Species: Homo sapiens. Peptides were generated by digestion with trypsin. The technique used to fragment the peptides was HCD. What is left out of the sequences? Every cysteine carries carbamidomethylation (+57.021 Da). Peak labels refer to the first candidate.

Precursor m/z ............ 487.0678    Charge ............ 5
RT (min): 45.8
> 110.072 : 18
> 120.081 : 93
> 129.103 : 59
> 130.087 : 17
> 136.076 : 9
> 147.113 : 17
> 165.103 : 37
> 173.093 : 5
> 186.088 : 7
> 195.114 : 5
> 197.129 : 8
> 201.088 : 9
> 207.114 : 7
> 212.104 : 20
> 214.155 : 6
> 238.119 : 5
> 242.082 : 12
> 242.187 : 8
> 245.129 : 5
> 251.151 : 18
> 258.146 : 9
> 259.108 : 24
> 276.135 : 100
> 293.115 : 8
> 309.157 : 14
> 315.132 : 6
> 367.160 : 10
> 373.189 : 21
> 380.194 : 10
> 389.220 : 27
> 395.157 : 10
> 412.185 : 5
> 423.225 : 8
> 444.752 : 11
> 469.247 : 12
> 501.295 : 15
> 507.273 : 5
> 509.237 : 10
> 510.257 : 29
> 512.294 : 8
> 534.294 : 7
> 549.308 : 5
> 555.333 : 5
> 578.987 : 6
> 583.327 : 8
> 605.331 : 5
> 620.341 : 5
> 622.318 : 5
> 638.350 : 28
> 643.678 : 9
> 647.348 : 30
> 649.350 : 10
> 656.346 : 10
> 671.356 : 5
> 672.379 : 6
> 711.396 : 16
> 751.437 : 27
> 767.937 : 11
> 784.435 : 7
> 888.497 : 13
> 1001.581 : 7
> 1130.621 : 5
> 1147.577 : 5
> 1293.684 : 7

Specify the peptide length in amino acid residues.
A total of 20 residues.

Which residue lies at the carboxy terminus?
Lysine (K)

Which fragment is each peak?
147.113: y1
423.225: y3
510.257: y4
638.350: y5
751.437: y6
251.151: y6+++
888.497: y7
444.752: y7++
1001.581: y8
501.295: y8++
1130.621: y9
1293.684: y10
647.348: y10++
711.396: y11++
767.937: y12++
512.294: y12+++
578.987: y14+++
649.350: y16+++
276.135: b2
389.220: b3
583.327: b5
129.103: y1-H2O
130.087: y1-NH3
258.146: y2-H2O
620.341: y5-H2O
259.108: b2-NH3
469.247: b4-NH3
555.333: a5
173.093: AE-CO internal
186.088: NA internal
195.114: PP internal
201.088: AE internal
212.104: PN internal
242.187: LK internal
293.115: YE internal
309.157: PPN internal
315.132: NAE internal
380.194: ELH internal
412.185: PNAE internal
509.237: PPNAE internal
534.294: ELKY internal
622.318: PPNAEL internal
110.072: immonium H
120.081: immonium F
136.076: immonium Y

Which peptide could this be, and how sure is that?
FQIPPNAELKYELHLKSFEK, 0.99

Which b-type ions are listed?
b2, b3 and b5.

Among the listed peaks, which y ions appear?
y1, y3, y4, y5, y6, y7, y8, y9, y10, y11, y12, y14 and y16.

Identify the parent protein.
Peptidyl-prolyl cis-trans isomerase FKBP4 (FKBP4, Q02790), residues 235 to 254.